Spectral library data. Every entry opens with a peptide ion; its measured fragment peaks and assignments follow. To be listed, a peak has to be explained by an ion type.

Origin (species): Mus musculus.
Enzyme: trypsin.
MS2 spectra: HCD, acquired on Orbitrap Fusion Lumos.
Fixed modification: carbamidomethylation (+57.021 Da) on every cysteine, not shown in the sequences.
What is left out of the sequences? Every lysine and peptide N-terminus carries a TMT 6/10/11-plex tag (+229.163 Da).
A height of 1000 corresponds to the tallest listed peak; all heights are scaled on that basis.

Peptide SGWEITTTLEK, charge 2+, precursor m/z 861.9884
- 159.092 = 41 "W immonium"
- 230.170 = 1000 "intact tag"
- 244.108 = 25 "GW internal"
- 289.207 = 96 "a(1)"
- 317.202 = 200 "b(1)"
- 346.229 = 49 "a(2)"
- 373.151 = 34 "GWE internal"
- 374.224 = 228 "b(2)"
- 376.276 = 581 "y(1)"
- 487.308 = 22 "y(2)-H2O"
- 505.319 = 257 "y(2)"
- 532.308 = 315 "a(3)"
- 560.303 = 293 "b(3)"
- 618.403 = 193 "y(3)"
- 661.351 = 265 "a(4)"
- 689.345 = 959 "b(4)"
- 719.450 = 237 "y(4)"
- 774.434 = 126 "a(5)"
- 802.430 = 409 "b(5)"
- 802.485 = 22 "y(5)-H2O"
- 820.497 = 276 "y(5)"
- 852.982 = 177 "parent-H2O++"
- 875.483 = 53 "a(6)"
- 885.466 = 93 "b(6)-H2O"
- 903.477 = 306 "b(6)"
- 903.537 = 33 "y(6)-H2O"
- 921.545 = 432 "y(6)"
- 976.529 = 37 "a(7)"
- 986.514 = 142 "b(7)-H2O"
- 1004.524 = 199 "b(7)"
- 1016.617 = 36 "y(7)-H2O"
- 1034.629 = 236 "y(7)"
- 1077.577 = 52 "a(8)"
- 1087.562 = 187 "b(8)-H2O"
- 1105.572 = 192 "b(8)"
- 1145.661 = 37 "y(8)-H2O"
- 1163.671 = 171 "y(8)"
- 1200.645 = 112 "b(9)-H2O"
- 1218.656 = 122 "b(9)"
- 1347.698 = 168 "b(10)"
- 1349.750 = 64 "y(9)"
- 1406.771 = 93 "y(10)"
How sure: 99%

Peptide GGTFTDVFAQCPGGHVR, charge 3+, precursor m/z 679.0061
- 120.081 = 240 "F immonium"
- 133.043 = 18 "C(cam) immonium"
- 175.119 = 47 "y(1)"
- 191.118 = 19 "FA-CO internal"
- 200.103 = 22 "AQ internal"
- 217.082 = 20 "TD internal"
- 219.113 = 15 "FA internal"
- 230.170 = 21 "intact tag"
- 252.109 = 12 "GGH internal"
- 274.187 = 17 "y(2)"
- 311.675 = 32 "y(6)++"
- 344.213 = 17 "b(2)"
- 349.162 = 49 "PGGH internal"
- 394.220 = 20 "y(3)-NH3"
- 411.246 = 10 "y(3)"
- 417.266 = 19 "a(3)"
- 427.250 = 11 "b(3)-H2O"
- 445.261 = 123 "b(3)"
- 448.230 = 36 "PGGHV internal"
- 451.242 = 10 "y(4)-NH3"
- 468.268 = 20 "y(4)"
- 508.263 = 12 "y(5)-NH3"
- 525.290 = 63 "y(5)"
- 564.335 = 30 "a(4)"
- 592.330 = 94 "b(4)"
- 605.316 = 64 "y(6)-NH3"
- 622.342 = 344 "y(6)"
- 665.382 = 14 "a(5)"
- 675.367 = 32 "b(5)-H2O"
- 693.378 = 51 "b(5)"
- 765.346 = 26 "y(7)-NH3"
- 782.373 = 173 "y(7)"
- 790.394 = 20 "b(6)-H2O"
- 808.404 = 1000 "b(6)"
- 879.478 = 38 "a(7)"
- 893.405 = 59 "y(8)-NH3"
- 907.473 = 263 "b(7)"
- 910.432 = 129 "y(8)"
- 964.442 = 19 "y(9)-NH3"
- 981.469 = 159 "y(9)"
- 1026.547 = 29 "a(8)"
- 1054.541 = 78 "b(8)"
- 1111.511 = 18 "y(10)-NH3"
- 1125.579 = 41 "b(9)"
- 1128.537 = 104 "y(10)"
- 1253.637 = 12 "b(10)"
How sure: 99%

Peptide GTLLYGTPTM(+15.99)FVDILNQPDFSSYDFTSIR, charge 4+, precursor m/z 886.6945
- 120.081 = 287 "F immonium"
- 136.076 = 354 "Y immonium"
- 175.119 = 164 "y(1)"
- 181.097 = 65 "TP-H2O internal"
- 185.092 = 86 "PD-CO internal"
- 199.108 = 63 "TP internal"
- 201.123 = 130 "SI internal"
- 213.087 = 227 "PD internal"
- 228.134 = 63 "LN internal"
- 229.118 = 79 "DI internal"
- 230.170 = 115 "intact tag"
- 235.107 = 50 "FS internal"
- 243.109 = 72 "NQ internal"
- 267.116 = 45 "M(+15.99)F-CO internal"
- 288.203 = 55 "y(2)"
- 295.111 = 52 "M(+15.99)F internal"
- 328.132 = 118 "PTM(+15.99)-H2O internal"
- 346.143 = 143 "PTM(+15.99) internal"
- 356.193 = 37 "LNQ internal"
- 360.156 = 70 "PDF internal"
- 362.171 = 59 "FVD internal"
- 375.235 = 85 "y(3)"
- 388.239 = 160 "b(2)"
- 394.179 = 51 "M(+15.99)FV internal"
- 473.329 = 116 "a(3)"
- 476.283 = 69 "y(4)"
- 493.212 = 92 "PTM(+15.99)F internal"
- 501.324 = 531 "b(3)"
- 509.206 = 85 "M(+15.99)FVD internal"
- 586.413 = 134 "a(4)"
- 592.280 = 84 "PTM(+15.99)FV internal"
- 614.408 = 1000 "b(4)"
- 623.350 = 403 "y(5)"
- 707.307 = 263 "PTM(+15.99)FVD internal"
- 738.378 = 262 "y(6)"
- 749.476 = 101 "a(5)"
- 777.471 = 606 "b(5)"
- 834.493 = 573 "b(6)"
- 901.441 = 228 "y(7)"
- 907.544 = 257 "a(7)"
- 917.530 = 118 "b(7)-H2O"
- 935.540 = 790 "b(7)"
- 988.473 = 335 "y(8)"
- 1075.506 = 487 "y(9)"
- 1115.628 = 73 "b(9)-H2O"
- 1133.638 = 70 "b(9)"
- 1204.564 = 49 "y(10)-H2O"
- 1222.575 = 415 "y(10)"
- 1337.602 = 210 "y(11)"
- 1416.645 = 60 "y(12)-H2O"
- 1417.642 = 76 "y(12)-H2O 13C"
- 1434.654 = 807 "y(12)"
- 1435.657 = 810 "y(12) 13C"
- 1545.690 = 53 "y(13)-NH3"
- 1676.755 = 44 "y(14)"
- 1677.759 = 65 "y(14) 13C"
- 1789.840 = 48 "y(15)"
How sure: 99%

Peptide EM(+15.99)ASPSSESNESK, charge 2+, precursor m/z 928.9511
- 230.170 = 114 "intact tag"
- 331.218 = 59 "a(1)"
- 359.213 = 84 "b(1)"
- 376.275 = 43 "y(1)"
- 442.250 = 29 "b(2)-CH4SO"
- 463.308 = 71 "y(2)"
- 506.248 = 24 "b(2)"
- 513.287 = 51 "b(3)-CH4SO"
- 577.284 = 21 "b(3)"
- 592.349 = 33 "y(3)"
- 600.319 = 83 "b(4)-CH4SO"
- 640.814 = 11 "y(10)++"
- 664.317 = 42 "b(4)"
- 706.393 = 35 "y(4)"
- 793.424 = 66 "y(5)"
- 896.951 = 1000 "parent-CH4SO++"
- 919.945 = 27 "parent-H2O++"
- 922.468 = 37 "y(6)"
- 1000.478 = 22 "b(8)-CH4SO"
- 1009.497 = 38 "y(7)"
- 1064.475 = 14 "b(8)"
- 1096.532 = 10 "y(8)"
- 1175.571 = 12 "y(9)-H2O"
- 1193.584 = 244 "y(9)"
- 1201.552 = 16 "b(10)-CH4SO"
- 1262.599 = 11 "y(10)-H2O"
- 1280.615 = 67 "y(10)"
- 1330.595 = 41 "b(11)-CH4SO"
- 1333.637 = 10 "y(11)-H2O"
- 1351.653 = 51 "y(11)"
- 1394.590 = 13 "b(11)"
- 1417.633 = 14 "b(12)-CH4SO"
- 1434.688 = 56 "y(12)-CH4SO"
- 1481.637 = 11 "b(12)"
- 1498.688 = 14 "y(12)"
How sure: 99%

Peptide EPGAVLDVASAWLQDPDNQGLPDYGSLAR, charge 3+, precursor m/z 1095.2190
- 159.091 = 247 "W immonium"
- 175.119 = 130 "y(1)"
- 213.087 = 83 "DP internal"
- 229.118 = 76 "LD internal"
- 230.113 = 33 "ASA internal"
- 230.170 = 257 "intact tag"
- 242.150 = 33 "LQ internal"
- 246.155 = 39 "y(2)"
- 258.123 = 46 "AW internal"
- 325.187 = 52 "PGAV internal"
- 327.130 = 59 "PDN internal"
- 328.186 = 83 "VLD internal"
- 331.218 = 72 "a(1)"
- 342.213 = 31 "y(3)-NH3"
- 357.177 = 47 "LQD internal"
- 359.213 = 256 "b(1)"
- 359.240 = 45 "y(3)"
- 446.271 = 32 "y(4)"
- 455.188 = 50 "PDNQ internal"
- 503.293 = 88 "y(5)"
- 513.287 = 44 "b(3)"
- 553.298 = 106 "PGAVLD internal"
- 556.329 = 48 "a(4)"
- 584.324 = 378 "b(4)"
- 625.293 = 33 "PDNQGL internal"
- 655.397 = 42 "a(5)"
- 666.357 = 638 "y(6)"
- 683.393 = 534 "b(5)"
- 781.383 = 37 "y(7)"
- 796.477 = 207 "b(6)"
- 861.405 = 35 "y(8)-NH3"
- 878.436 = 842 "y(8)"
- 911.503 = 1000 "b(7)"
- 991.515 = 83 "y(9)"
- 1010.572 = 232 "b(8)"
- 1048.542 = 276 "y(10)"
- 1081.609 = 216 "b(9)"
- 1150.629 = 149 "b(10)-H2O"
- 1159.577 = 52 "y(11)-NH3"
- 1168.641 = 141 "b(10)"
- 1176.606 = 55 "y(11)"
- 1211.680 = 52 "a(11)"
- 1221.669 = 184 "b(11)-H2O"
- 1239.679 = 213 "b(11)"
- 1273.626 = 47 "y(12)-NH3"
- 1290.644 = 244 "y(12)"
- 1405.672 = 46 "y(13)"
- 1425.756 = 70 "b(12)"
- 1485.700 = 78 "y(14)-NH3"
- 1502.724 = 528 "y(14)"
- 1538.842 = 49 "b(13)"
- 1600.729 = 41 "y(15)-NH3"
- 1617.753 = 86 "y(15)"
- 1728.789 = 40 "y(16)-NH3"
- 1745.823 = 33 "y(16)"
- 1746.813 = 41 "y(16) 13C"
- 1781.922 = 45 "b(15)"
How sure: 99%

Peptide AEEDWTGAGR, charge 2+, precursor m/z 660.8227
- 158.092 = 183 "y(1)-NH3"
- 159.092 = 167 "W immonium"
- 175.119 = 317 "y(1)"
- 212.103 = 41 "TGA-H2O internal"
- 215.114 = 164 "y(2)-NH3"
- 230.113 = 32 "TGA internal"
- 230.170 = 609 "intact tag"
- 232.140 = 64 "y(2)"
- 273.213 = 149 "a(1)"
- 286.151 = 69 "y(3)-NH3"
- 301.208 = 248 "b(1)"
- 303.178 = 43 "y(3)"
- 343.173 = 73 "y(4)-NH3"
- 356.109 = 34 "EED-H2O internal"
- 360.199 = 101 "y(4)"
- 374.120 = 25 "EED internal"
- 402.255 = 95 "a(2)"
- 430.250 = 182 "b(2)"
- 444.221 = 35 "y(5)-NH3"
- 461.247 = 107 "y(5)"
- 531.298 = 77 "a(3)"
- 559.293 = 165 "b(3)"
- 629.316 = 38 "y(6)-H2O"
- 630.298 = 29 "y(6)-NH3"
- 647.327 = 891 "y(6)"
- 674.320 = 1000 "b(4)"
- 744.344 = 26 "y(7)-H2O"
- 762.353 = 115 "y(7)"
- 860.399 = 149 "b(5)"
- 891.396 = 106 "y(8)"
- 961.449 = 55 "b(6)"
- 1018.469 = 91 "b(7)"
- 1020.438 = 48 "y(9)"
- 1089.503 = 35 "b(8)"
How sure: 99%